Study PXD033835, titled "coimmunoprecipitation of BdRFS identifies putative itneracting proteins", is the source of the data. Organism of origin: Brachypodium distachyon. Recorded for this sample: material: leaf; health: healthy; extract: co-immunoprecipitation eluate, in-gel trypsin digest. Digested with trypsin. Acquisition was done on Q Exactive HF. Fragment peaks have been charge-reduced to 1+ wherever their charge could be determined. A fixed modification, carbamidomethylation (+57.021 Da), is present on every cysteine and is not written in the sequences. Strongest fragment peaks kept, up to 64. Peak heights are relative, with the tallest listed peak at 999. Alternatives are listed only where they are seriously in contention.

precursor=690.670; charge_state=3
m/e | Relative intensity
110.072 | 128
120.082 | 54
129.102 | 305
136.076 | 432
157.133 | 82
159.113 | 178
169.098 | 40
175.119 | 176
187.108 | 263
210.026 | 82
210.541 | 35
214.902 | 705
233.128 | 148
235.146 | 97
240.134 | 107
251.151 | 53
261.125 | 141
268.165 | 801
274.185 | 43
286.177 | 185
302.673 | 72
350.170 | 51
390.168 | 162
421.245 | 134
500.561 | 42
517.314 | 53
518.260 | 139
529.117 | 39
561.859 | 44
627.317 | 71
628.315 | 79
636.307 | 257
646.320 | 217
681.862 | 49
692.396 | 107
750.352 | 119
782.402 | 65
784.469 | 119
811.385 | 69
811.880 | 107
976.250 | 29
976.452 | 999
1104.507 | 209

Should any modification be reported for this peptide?
No.

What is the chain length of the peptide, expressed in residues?
Residues: 17.

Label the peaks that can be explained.
175.119 y1 +R, 636.307 y5, 750.352 y6 +N, 976.452 y8 +PE, 1104.507 y9 +Q, 811.385 y13 2+, 187.108 b2 +VS, 286.177 b3 +V, 261.125 y4-H2O 2+, 169.098 b2-H2O, 268.165 b3-H2O, 159.113 a2, 350.170 int. SVY, 390.168 int. PYE, 518.260 int. PYEK, 646.320 int. PYEKQ, 136.076 imm(Y)

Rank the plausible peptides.
VSVYPYEKQPENPNSYR
Conf.: confident

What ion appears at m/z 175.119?
You are looking at y1 at m/z 175.119, which corresponds to the last residue (R), charge 1+.

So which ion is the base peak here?
m/z 976.452 is y8: the last 8 residues (PENPNSYR), charge 1+.

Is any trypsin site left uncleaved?
1 missed: after K8.

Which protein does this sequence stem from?
Large ribosomal subunit protein bL27c (BRADI_2g59210v3, I1HUQ6), residues 126 to 142.